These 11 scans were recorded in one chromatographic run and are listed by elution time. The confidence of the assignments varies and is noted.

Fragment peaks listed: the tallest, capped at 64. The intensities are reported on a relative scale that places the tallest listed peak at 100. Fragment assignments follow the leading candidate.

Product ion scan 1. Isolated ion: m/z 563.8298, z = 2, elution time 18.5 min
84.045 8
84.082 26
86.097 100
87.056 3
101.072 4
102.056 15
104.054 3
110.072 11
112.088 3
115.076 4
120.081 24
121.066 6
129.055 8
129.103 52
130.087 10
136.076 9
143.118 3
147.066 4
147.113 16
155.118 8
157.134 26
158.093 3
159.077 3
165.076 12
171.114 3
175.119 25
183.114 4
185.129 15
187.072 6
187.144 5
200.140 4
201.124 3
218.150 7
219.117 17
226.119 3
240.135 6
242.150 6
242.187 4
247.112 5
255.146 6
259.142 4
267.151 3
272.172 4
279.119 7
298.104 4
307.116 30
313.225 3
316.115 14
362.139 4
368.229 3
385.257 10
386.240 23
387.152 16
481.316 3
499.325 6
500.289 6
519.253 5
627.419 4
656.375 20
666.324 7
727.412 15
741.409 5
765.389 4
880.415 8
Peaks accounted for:
y1+ 147.113
y2+ 218.150
y4+ 386.240
y5+ 499.325
y6+ 627.419
b2+ 187.072
b3+ 316.115
b4+ 387.152
b7+ 741.409
y1-H2O+ 129.103
y1-NH3+ 130.087
y2-H2O+ 200.140
y2-NH3+ 201.124
y4-H2O+ 368.229
b3-H2O+ 298.104
a1+ 102.056
a2+ 159.077
int. PAA 240.135
int. ALK 313.225
imm. E-H2O 84.045
imm. K-NH3 84.082
imm. L/I 86.097
Possible peptides:
  [+27.9949]-TGEALKIPAAK (very likely)
Modifications: formylation on the N-terminus; Mass error: +5.0 ppm; Organism: Nitrospira moscoviensis; Observed mass: 1125.645 Da

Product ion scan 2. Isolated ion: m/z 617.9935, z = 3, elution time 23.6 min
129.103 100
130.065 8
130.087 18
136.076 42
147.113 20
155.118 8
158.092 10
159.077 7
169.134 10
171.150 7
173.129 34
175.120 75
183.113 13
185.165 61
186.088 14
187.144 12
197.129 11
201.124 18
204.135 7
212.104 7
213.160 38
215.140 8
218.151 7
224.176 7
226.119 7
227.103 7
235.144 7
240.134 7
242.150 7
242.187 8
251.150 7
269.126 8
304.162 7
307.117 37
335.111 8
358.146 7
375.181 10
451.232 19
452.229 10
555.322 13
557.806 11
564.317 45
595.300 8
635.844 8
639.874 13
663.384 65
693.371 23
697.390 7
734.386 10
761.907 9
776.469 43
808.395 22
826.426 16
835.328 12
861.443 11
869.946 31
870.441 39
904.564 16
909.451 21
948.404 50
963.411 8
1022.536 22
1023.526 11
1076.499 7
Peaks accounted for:
y1+ 175.120
y2+ 304.162
y3+ 451.232
y3++ 226.119
y4+ 564.317
y5+ 663.384
y6+ 776.469
y7+ 904.564
y9++ 639.874
y10++ 697.390
y11++ 761.907
y12++ 826.426
y13++ 869.946
b2+ 201.124
b7+ 948.404
b8+ 1076.499
b9++ 595.300
y1-NH3+ 158.092
b2-H2O+ 183.113
a2+ 173.129
int. LV-CO 185.165
int. LV 213.160
int. KL 242.187
int. RW[+31.9898] 375.181
y13++ M+1 870.441
Possible peptides:
  LSEEDRW[+31.9898]KLVLFER (very likely)
Modifications: dioxidation on W7; Mass error: +3.2 ppm; Organism: Nitrospira moscoviensis; Observed mass: 1850.959 Da

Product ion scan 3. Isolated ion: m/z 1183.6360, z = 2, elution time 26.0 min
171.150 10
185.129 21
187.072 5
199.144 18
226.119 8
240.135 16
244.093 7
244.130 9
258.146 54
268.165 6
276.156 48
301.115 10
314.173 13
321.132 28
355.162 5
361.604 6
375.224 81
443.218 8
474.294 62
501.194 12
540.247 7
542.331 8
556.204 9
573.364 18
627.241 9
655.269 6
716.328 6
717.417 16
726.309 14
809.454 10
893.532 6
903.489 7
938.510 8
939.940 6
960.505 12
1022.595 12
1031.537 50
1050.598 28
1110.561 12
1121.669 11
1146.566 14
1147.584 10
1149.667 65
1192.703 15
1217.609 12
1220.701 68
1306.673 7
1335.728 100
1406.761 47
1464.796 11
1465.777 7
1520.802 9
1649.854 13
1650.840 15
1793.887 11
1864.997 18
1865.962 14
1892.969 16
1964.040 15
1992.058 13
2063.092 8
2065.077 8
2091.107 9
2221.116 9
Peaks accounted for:
y2+ 276.156
y3+ 375.224
y4+ 474.294
y5+ 573.364
y7+ 717.417
y9+ 903.489
y10+ 960.505
y11+ 1031.537
y12+ 1146.566
y13+ 1217.609
b2+ 185.129
b3+ 314.173
b4+ 443.218
b7+ 809.454
b9+ 1050.598
b10+ 1149.667
b11+ 1220.701
b12+ 1335.728
b13+ 1406.761
b15+ 1520.802
b16+ 1649.854
b18+ 1793.887
b19+ 1892.969
b20+ 1992.058
b21+ 2091.107
y2-H2O+ 258.146
a9+ 1022.595
a10+ 1121.669
a11+ 1192.703
a20+ 1964.040
int. VV-CO 171.150
int. AN[+0.9840] 187.072
int. VV 199.144
int. GSV-H2O 226.119
int. N[+0.9840]AG 244.093
int. GSV 244.130
int. N[+0.9840]AGG 301.115
Possible peptides:
  ALEEPIRQIVAN[+0.9840]AGGEGSVVVEK (near certain)
Modifications: deamidation on N12; Mass error: +3.6 ppm; Organism: Nitrospira moscoviensis; Observed mass: 2365.257 Da

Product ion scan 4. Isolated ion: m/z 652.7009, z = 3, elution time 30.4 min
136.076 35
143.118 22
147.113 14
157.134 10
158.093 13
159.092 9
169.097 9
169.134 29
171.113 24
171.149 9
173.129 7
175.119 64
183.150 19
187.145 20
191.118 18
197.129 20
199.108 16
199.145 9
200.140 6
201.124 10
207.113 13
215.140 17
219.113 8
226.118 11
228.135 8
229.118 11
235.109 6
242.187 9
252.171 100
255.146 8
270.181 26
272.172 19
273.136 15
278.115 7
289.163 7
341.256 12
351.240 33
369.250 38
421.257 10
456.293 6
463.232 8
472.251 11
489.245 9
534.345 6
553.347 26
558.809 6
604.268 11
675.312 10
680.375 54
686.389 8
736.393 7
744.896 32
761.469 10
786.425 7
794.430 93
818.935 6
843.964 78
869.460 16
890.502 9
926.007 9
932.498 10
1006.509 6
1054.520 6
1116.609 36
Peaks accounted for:
y1+ 175.119
y3+ 421.257
y4+ 534.345
y6+ 761.469
y9+ 1116.609
y9++ 558.809
y11++ 680.375
y12++ 744.896
y13++ 794.430
y14++ 843.964
b2+ 270.181
b3+ 369.250
y1-NH3+ 158.093
b2-H2O+ 252.171
b3-H2O+ 351.240
a2+ 242.187
a3+ 341.256
int. VV-CO 171.149
int. VV 199.145
int. NL-CO 200.140
int. VE-CO 201.124
int. NL 228.135
int. VE 229.118
int. VESR 472.251
Possible peptides:
  [+27.9949]-LKVVESRPEENLLFVR (very likely)
Modifications: formylation on the N-terminus; Mass error: -1.6 ppm; Organism: Nitrospira moscoviensis; Observed mass: 1955.081 Da

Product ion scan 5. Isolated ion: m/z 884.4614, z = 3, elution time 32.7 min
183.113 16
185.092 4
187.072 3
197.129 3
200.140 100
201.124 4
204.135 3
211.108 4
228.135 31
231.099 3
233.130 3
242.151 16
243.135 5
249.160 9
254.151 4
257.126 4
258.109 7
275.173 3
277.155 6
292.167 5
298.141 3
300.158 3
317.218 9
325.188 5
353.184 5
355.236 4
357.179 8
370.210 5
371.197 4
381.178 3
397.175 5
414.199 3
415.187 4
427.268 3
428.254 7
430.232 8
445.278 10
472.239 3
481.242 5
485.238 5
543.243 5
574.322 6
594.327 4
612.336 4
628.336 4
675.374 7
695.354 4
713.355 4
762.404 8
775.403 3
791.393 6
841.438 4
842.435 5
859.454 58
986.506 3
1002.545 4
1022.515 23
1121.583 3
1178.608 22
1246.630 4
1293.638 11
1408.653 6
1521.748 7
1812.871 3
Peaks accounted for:
y3+ 317.218
y4+ 445.278
y5+ 574.322
y6+ 675.374
y7+ 762.404
y8+ 859.454
y8++ 430.232
y9+ 1022.515
y10+ 1121.583
y11+ 1178.608
y12+ 1293.638
y13+ 1408.653
y14+ 1521.748
b2+ 228.135
b3+ 357.179
b4+ 414.199
b5+ 485.238
b9+ 1002.545
y4-H2O+ 427.268
y4-NH3+ 428.254
y8-H2O+ 841.438
y8-NH3+ 842.435
b2-NH3+ 211.108
b4-NH3+ 397.175
a2+ 200.140
int. PS 185.092
int. EG 187.072
int. TE 231.099
int. LQ 242.151
int. IE 243.135
int. LY-CO 249.160
int. EQ 258.109
int. LY 277.155
int. YK 292.167
int. IEG 300.158
int. LQL 355.236
int. GALQ 370.210
int. IEGA 371.197
int. PSTE 415.187
int. KLDN[+0.9840] 472.239
int. PSTEQ 543.243
Possible peptides:
  NIEGALQLYKLDN[+0.9840]GVYPSTEQGLK (near certain)
Modifications: deamidation on N13; Mass error: +5.0 ppm; Organism: Nitrospira moscoviensis; Observed mass: 2650.362 Da

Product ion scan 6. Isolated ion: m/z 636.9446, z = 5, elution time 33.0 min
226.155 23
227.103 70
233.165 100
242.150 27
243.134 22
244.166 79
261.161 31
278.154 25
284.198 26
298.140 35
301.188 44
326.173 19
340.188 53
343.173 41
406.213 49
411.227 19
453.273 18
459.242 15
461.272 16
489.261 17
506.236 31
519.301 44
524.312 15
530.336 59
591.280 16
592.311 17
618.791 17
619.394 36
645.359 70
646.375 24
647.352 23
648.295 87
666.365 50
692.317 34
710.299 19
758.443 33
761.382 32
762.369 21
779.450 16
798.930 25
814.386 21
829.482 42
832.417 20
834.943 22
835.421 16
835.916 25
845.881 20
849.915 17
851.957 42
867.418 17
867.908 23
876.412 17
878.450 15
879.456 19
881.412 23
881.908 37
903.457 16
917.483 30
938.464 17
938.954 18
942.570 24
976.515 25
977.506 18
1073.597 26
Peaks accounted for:
y2+ 244.166
y5+ 530.336
y6+ 645.359
y7+ 758.443
y8+ 829.482
y9+ 942.570
y10+ 1073.597
y15++ 798.930
b3+ 284.198
y2-H2O+ 226.155
y12-H2O++ 647.352
int. AAV 242.150
int. APE 298.140
int. PEL 340.188
int. IAPE 411.227
int. PELL 453.273
Possible peptides:
  VIAPELLGKEAFDQAAVDHTMIALDGTKPK via the M+2 peak (very likely)
Modifications: none; Organism: Nitrospira moscoviensis; Observed mass: 3179.687 Da (M+2 peak)

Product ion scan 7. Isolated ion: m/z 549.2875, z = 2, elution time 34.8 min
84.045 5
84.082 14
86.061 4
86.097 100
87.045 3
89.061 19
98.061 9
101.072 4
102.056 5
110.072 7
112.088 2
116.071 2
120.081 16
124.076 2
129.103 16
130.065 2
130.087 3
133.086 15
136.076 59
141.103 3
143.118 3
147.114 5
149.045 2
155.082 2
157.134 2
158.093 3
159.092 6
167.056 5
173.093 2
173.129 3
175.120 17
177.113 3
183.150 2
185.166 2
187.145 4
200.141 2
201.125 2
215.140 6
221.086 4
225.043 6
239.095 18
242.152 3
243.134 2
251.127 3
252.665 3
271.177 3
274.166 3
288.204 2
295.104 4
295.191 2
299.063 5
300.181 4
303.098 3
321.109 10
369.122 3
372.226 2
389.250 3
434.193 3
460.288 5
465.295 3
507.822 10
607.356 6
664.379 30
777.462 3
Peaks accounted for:
y1+ 175.120
y2+ 288.204
y3+ 389.250
y4+ 460.288
y5+ 607.356
y6+ 664.379
y7+ 777.462
b2+ 321.109
b3+ 434.193
y1-NH3+ 158.093
y2-NH3+ 271.177
y3-NH3+ 372.226
b2-H2O+ 303.098
int. AT-H2O 155.082
int. AT 173.093
int. TI-CO 187.145
int. TI 215.140
imm. E-H2O 84.045
imm. L/I 86.097
imm. E 102.056
imm. R-NH3 112.088
imm. F 120.081
imm. Y 136.076
Possible peptides:
  [+27.9949]-EYLGFATIR (very likely)
Modifications: formylation on the N-terminus; Mass error: +4.7 ppm; Organism: Nitrospira moscoviensis; Observed mass: 1096.560 Da

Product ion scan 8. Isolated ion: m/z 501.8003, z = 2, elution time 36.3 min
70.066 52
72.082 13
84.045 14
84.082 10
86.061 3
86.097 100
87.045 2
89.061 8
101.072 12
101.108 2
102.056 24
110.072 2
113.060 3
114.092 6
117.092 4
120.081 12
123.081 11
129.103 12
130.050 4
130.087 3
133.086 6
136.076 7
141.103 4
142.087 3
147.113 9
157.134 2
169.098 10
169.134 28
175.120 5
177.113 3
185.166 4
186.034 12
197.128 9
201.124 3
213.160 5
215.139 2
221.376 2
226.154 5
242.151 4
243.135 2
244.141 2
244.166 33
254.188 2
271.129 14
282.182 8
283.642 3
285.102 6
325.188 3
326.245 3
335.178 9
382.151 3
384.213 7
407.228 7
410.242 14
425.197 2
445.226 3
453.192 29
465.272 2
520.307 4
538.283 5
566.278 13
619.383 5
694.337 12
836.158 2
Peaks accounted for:
y1+ 147.113
y2+ 244.166
y3+ 407.228
y4+ 520.307
y5+ 619.383
b1+ 142.087
b2+ 271.129
b3+ 384.213
y1-H2O+ 129.103
y1-NH3+ 130.087
y2-H2O+ 226.154
b4-H2O+ 465.272
a1+ 114.092
a2+ 243.135
int. IV-CO 185.166
int. IV 213.160
int. IVL 326.245
imm. P 70.066
imm. V 72.082
imm. E-H2O 84.045
imm. K-NH3 84.082
imm. L/I 86.097
imm. K 101.108
imm. E 102.056
imm. Y 136.076
Possible peptides:
  [+27.9949]-IEIVLYPK (very likely)
Modifications: formylation on the N-terminus; Mass error: +6.3 ppm; Observed mass: 1001.586 Da

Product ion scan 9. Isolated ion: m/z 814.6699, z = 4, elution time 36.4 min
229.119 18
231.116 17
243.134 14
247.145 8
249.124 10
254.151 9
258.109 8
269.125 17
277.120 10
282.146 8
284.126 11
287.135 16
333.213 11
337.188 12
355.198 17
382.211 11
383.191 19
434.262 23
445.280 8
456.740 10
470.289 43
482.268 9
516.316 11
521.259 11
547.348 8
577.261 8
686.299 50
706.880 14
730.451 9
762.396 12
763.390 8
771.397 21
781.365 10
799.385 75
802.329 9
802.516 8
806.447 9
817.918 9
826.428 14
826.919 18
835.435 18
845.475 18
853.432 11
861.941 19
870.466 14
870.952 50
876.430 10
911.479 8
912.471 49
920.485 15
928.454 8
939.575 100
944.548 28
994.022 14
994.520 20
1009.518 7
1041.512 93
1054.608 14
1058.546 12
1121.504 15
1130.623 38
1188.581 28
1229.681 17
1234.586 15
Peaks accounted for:
y3+ 333.213
y4+ 434.262
y5+ 547.348
y7+ 802.516
y8+ 939.575
y8++ 470.289
y9+ 1054.608
y12++ 706.880
y13++ 771.397
y14++ 835.435
y15++ 870.952
y16++ 920.485
y17++ 994.022
y18++ 1058.546
y22+++ 853.432
b2+ 229.119
b8+ 799.385
y13-H2O++ 762.396
y14-H2O++ 826.428
y14-NH3++ 826.919
y15-H2O++ 861.941
y16-H2O++ 911.479
b8-H2O+ 781.365
int. IE 243.134
int. FV 247.145
int. EF-CO 249.124
int. QE 258.109
int. EF 277.120
int. PPS 282.146
y17++ M+1 994.520
Possible peptides:
  EVPPSSTTDLIEFVAQETEQN[+0.9840]HRVITSVK (near certain)
Modifications: deamidation on N21; Mass error: +6.1 ppm; Organism: Nitrospira moscoviensis; Observed mass: 3254.650 Da

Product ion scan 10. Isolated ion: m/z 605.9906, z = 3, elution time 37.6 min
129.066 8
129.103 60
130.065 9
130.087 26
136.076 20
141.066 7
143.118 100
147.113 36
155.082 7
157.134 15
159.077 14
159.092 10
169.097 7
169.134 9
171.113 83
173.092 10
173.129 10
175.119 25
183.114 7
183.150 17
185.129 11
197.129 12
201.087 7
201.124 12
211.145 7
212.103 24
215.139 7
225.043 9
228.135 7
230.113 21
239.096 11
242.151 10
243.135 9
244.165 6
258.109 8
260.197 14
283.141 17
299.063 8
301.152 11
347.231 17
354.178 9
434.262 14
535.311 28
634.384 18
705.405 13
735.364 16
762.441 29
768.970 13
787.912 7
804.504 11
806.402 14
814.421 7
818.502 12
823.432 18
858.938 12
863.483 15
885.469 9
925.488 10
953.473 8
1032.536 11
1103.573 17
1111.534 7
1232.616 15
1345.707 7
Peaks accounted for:
y1+ 147.113
y2+ 260.197
y3+ 347.231
y4+ 434.262
y5+ 535.311
y6+ 634.384
y7+ 705.405
y8+ 762.441
y9+ 863.483
y12+ 1232.616
y13+ 1345.707
y16++ 787.912
y17++ 823.432
y18++ 858.938
b2+ 171.113
b3+ 242.151
b8+ 735.364
b9+ 806.402
b10+ 953.473
b12+ 1111.534
y1-H2O+ 129.103
y1-NH3+ 130.087
y17-H2O++ 814.421
a2+ 143.118
int. AG 129.066
int. GT-H2O 141.066
int. TA-H2O 155.082
int. AL-CO 157.134
int. GT 159.077
int. TA 173.092
int. VT-CO 173.129
int. VT-H2O 183.114
int. AL 185.129
int. VT 201.124
int. AGT-H2O 212.103
int. GAV 228.135
int. AGT 230.113
int. AAGT 301.152
Possible peptides:
  VAAGTALEAFTGAVTSSLK and a sodium ion in place of a proton (+21.982 Da), position not fixed by the fragments (very likely)
Organism: Nitrospira moscoviensis; Observed mass: 1814.950 Da

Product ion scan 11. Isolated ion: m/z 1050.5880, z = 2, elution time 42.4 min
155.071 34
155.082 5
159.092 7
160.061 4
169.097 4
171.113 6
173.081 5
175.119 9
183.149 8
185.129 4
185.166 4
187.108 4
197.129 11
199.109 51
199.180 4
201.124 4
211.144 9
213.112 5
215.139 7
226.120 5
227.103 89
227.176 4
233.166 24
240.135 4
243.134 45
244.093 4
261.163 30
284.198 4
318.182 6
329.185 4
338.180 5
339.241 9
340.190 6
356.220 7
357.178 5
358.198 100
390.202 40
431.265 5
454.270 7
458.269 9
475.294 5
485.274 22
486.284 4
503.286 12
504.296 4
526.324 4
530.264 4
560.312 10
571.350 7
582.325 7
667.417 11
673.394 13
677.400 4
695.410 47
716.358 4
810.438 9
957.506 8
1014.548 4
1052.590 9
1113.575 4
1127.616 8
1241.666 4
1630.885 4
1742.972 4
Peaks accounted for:
y3+ 358.198
y10+ 1052.590
b2+ 261.163
b3+ 390.202
b4+ 503.286
b6+ 673.394
b16+ 1742.972
y2-H2O+ 243.134
y3-H2O+ 340.190
b4-H2O+ 485.274
b10-H2O+ 1127.616
a2+ 233.166
a4+ 475.294
int. DAG 244.093
int. ILG 284.198
int. GIF 318.182
int. PLK 339.241
int. LEI 356.220
int. DAGL 357.178
int. LGIF 431.265
int. DPLK 454.270
int. PLKDAG 582.325
Possible peptides:
  FLEILGIFDPLKDAGLPEL (likely)
Observed mass: 2099.161 Da

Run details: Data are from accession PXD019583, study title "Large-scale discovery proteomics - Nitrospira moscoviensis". In terms of species, the sample is from Nitrospira moscoviensis. Cleavage enzyme: trypsin. The spectra were recorded on Q Exactive.